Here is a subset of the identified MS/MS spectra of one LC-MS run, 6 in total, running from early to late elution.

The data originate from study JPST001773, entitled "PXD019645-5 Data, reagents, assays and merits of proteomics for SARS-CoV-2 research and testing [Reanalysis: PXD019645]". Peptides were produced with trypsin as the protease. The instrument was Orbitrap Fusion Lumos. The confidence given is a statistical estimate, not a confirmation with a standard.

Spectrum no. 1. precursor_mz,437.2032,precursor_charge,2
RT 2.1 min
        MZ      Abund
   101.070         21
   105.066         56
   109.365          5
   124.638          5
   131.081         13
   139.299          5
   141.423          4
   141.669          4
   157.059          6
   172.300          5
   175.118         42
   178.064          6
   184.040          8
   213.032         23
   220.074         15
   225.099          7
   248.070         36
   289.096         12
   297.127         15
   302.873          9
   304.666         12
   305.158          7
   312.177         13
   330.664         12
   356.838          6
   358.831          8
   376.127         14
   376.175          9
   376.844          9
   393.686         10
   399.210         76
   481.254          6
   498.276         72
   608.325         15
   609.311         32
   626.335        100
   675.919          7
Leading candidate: SC[Carbamidomethyl]QVSHR
Reliability: 99%
Precursor error: -0.5 ppm | Explained intensity: 69% | Order taken from the database: none
Ion assignments:
- 175.118: y1
- 312.177: y2
- 399.210: y3
- 498.276: y4
- 626.335: y5
- 393.686: y6 2+
- 248.070: b2
- 376.127: b3
- 481.254: y4-NH3
- 608.325: y5-H2O
- 609.311: y5-NH3
- 304.666: y5-H2O 2+
- 305.158: y5-NH3 2+
- 220.074: a2
- 225.099: int(SH)
- 289.096: int(C[Carbamidomethyl]Q)
- 101.070: Imm-Q

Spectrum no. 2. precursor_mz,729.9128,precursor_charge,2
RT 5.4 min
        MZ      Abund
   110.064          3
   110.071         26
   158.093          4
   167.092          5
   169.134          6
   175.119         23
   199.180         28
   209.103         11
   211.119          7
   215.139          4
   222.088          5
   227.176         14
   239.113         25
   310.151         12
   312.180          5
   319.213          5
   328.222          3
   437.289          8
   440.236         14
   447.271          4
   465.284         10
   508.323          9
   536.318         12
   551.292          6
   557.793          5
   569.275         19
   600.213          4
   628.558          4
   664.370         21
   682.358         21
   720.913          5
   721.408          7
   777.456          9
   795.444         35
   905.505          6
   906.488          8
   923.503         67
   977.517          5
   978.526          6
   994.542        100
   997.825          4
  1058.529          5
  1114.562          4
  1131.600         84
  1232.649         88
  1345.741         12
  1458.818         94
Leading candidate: IIAHTQLLEQHR
Reliability: 98%
Precursor error: +0.5 ppm | Explained intensity: 68% | Order taken from the database: A3-T5
Ion assignments:
- 175.119: y1
- 312.180: y2
- 440.236: y3
- 569.275: y4
- 682.358: y5
- 795.444: y6
- 923.503: y7
- 1232.649: y10
- 1345.741: y11
- 227.176: b2
- 536.318: b5
- 664.370: b6
- 777.456: b7
- 158.093: y1-NH3
- 905.505: y7-H2O
- 906.488: y7-NH3
- 199.180: a2
- 508.323: a5
- 720.913: prec-H2O 2+
- 721.408: prec-NH3 2+
- 1458.818: prec
- 209.103: int(AH)
- 211.119: int(HT-CO)
- 239.113: int(HT)
- 310.151: int(AHT)
- 110.071: Imm-H

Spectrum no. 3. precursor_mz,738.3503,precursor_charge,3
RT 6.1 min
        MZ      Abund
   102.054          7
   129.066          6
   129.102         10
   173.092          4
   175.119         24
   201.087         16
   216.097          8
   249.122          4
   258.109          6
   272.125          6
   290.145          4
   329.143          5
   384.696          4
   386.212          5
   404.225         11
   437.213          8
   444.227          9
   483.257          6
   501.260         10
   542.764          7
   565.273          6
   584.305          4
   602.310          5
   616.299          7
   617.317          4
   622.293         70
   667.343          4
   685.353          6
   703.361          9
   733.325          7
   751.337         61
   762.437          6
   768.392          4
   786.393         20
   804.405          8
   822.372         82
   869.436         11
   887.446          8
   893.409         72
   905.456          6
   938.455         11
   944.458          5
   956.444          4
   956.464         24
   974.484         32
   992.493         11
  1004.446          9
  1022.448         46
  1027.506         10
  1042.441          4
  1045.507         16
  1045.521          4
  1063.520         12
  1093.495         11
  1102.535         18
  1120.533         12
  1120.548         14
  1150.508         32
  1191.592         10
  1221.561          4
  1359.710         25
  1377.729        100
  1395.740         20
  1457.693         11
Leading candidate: KAEATTTTTSAGAEAAEGQFDR
Reliability: 99%
Precursor error: +2.1 ppm | Explained intensity: 68% | Order taken from the database: K1-T5
Ion assignments:
- 175.119: y1
- 290.145: y2
- 437.213: y3
- 565.273: y4
- 622.293: y5
- 751.337: y6
- 822.372: y7
- 893.409: y8
- 1022.448: y9
- 1093.495: y10
- 1150.508: y11
- 1221.561: y12
- 501.260: b5
- 602.310: b6
- 703.361: b7
- 804.405: b8
- 905.456: b9
- 992.493: b10
- 1063.520: b11
- 1120.548: b12
- 1191.592: b13
- 733.325: y6-H2O
- 1004.446: y9-H2O
- 483.257: b5-H2O
- 584.305: b6-H2O
- 685.353: b7-H2O
- 786.393: b8-H2O
- 887.446: b9-H2O
- 444.227: b9-H2O 2+
- 974.484: b10-H2O
- 1045.521: b11-H2O
- 1102.535: b12-H2O
- 129.066: int(AG)
- 173.092: int(AT)
- 201.087: int(AE)
- 216.097: int(SAG)
- 258.109: int(GAE)
- 272.125: int(AEA)
- 329.143: int(AGAE)
- 102.054: Imm-E

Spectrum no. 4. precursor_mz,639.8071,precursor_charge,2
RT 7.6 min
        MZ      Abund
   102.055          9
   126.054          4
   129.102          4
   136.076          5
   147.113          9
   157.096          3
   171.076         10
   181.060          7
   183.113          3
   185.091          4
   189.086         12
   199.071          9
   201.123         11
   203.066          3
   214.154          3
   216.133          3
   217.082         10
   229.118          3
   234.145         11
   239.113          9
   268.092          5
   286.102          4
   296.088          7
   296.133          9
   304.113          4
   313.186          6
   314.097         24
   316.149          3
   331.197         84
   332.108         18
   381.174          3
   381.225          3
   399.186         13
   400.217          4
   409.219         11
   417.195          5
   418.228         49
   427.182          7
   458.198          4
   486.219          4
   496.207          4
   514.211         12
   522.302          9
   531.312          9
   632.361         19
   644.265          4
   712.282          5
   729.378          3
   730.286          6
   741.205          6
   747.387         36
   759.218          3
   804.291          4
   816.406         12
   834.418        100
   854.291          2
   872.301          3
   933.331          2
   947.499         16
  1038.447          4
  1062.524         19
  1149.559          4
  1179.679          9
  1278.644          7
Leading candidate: ESDLSDTLSPSK
Reliability: 99%
Precursor error: +0.7 ppm | Explained intensity: 77% | Order taken from the database: none
Ion assignments:
- 147.113: y1
- 234.145: y2
- 331.197: y3
- 418.228: y4
- 531.312: y5
- 632.361: y6
- 747.387: y7
- 834.418: y8
- 947.499: y9
- 1062.524: y10
- 1149.559: y11
- 217.082: b2
- 332.108: b3
- 129.102: y1-H2O
- 216.133: y2-H2O
- 313.186: y3-H2O
- 400.217: y4-H2O
- 729.378: y7-H2O
- 816.406: y8-H2O
- 199.071: b2-H2O
- 314.097: b3-H2O
- 427.182: b4-H2O
- 514.211: b5-H2O
- 730.286: b7-H2O
- 102.055: a1
- 189.086: a2
- 304.113: a3
- 157.096: int(SP-CO)
- 183.113: int(LS-H2O)
- 185.091: int(SP)
- 201.123: int(LS)
- 203.066: int(SD)
- 229.118: int(DL)
- 316.149: int(SDL)
- 417.195: int(LSDT)

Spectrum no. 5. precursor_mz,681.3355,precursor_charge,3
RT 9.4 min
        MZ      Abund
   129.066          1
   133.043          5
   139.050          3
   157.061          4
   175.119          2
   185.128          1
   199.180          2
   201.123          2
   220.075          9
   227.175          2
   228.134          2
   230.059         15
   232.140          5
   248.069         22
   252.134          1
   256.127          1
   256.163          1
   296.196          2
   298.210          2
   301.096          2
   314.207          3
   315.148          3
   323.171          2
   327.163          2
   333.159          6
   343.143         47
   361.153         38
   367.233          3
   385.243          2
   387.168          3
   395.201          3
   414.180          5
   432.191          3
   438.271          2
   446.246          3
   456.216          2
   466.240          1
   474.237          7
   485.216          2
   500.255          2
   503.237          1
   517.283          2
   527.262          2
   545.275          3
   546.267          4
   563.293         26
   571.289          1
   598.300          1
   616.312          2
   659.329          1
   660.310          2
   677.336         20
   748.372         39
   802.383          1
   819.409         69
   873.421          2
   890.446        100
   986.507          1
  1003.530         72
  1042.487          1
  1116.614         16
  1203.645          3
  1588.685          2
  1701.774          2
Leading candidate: LNLLDTC[Carbamidomethyl]AVC[Carbamidomethyl]HQNIQSR
Reliability: 90%
Precursor error: +0.7 ppm | Explained intensity: 3% | Order taken from the database: L1-N2, D5-A8, C10-S16
Ion assignments:
- 175.119: y1
- 1042.487: y8
- 571.289: y9 2+
- 1588.685: y13
- 1701.774: y14
- 228.134: b2
- 133.043: Imm-C(cam)

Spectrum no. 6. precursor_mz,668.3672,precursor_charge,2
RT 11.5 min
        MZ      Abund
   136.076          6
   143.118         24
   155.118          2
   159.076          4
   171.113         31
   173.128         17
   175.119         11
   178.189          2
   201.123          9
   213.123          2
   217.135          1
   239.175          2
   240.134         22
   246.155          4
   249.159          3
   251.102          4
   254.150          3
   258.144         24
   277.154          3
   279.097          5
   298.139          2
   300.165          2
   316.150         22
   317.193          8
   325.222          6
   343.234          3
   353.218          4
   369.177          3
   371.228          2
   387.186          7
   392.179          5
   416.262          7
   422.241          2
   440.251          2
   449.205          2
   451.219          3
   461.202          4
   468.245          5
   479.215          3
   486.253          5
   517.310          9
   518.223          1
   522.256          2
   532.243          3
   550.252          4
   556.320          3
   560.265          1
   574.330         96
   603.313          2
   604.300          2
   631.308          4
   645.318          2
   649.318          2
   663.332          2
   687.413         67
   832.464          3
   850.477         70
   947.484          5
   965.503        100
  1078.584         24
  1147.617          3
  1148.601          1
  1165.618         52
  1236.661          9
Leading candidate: VASLDYLGTVAAR
Reliability: 99%
Precursor error: +0.3 ppm | Explained intensity: 93% | Order taken from the database: none
Ion assignments:
- 175.119: y1
- 246.155: y2
- 317.193: y3
- 416.262: y4
- 517.310: y5
- 574.330: y6
- 687.413: y7
- 850.477: y8
- 965.503: y9
- 1078.584: y10
- 1165.618: y11
- 1236.661: y12
- 171.113: b2
- 258.144: b3
- 371.228: b4
- 486.253: b5
- 649.318: b6
- 300.165: y3-NH3
- 556.320: y6-H2O
- 832.464: y8-H2O
- 947.484: y9-H2O
- 1147.617: y11-H2O
- 1148.601: y11-NH3
- 240.134: b3-H2O
- 353.218: b4-H2O
- 468.245: b5-H2O
- 631.308: b6-H2O
- 143.118: a2
- 343.234: a4
- 159.076: int(AS)
- 173.128: int(SL-CO)
- 201.123: int(SL)
- 249.159: int(YL-CO)
- 251.102: int(DY-CO)
- 277.154: int(YL)
- 279.097: int(DY)
- 298.139: int(SLD-H2O)
- 316.150: int(SLD)
- 387.186: int(ASLD)
- 392.179: int(LDY)
- 449.205: int(DYLG)
- 479.215: int(SLDY)
- 136.076: Imm-Y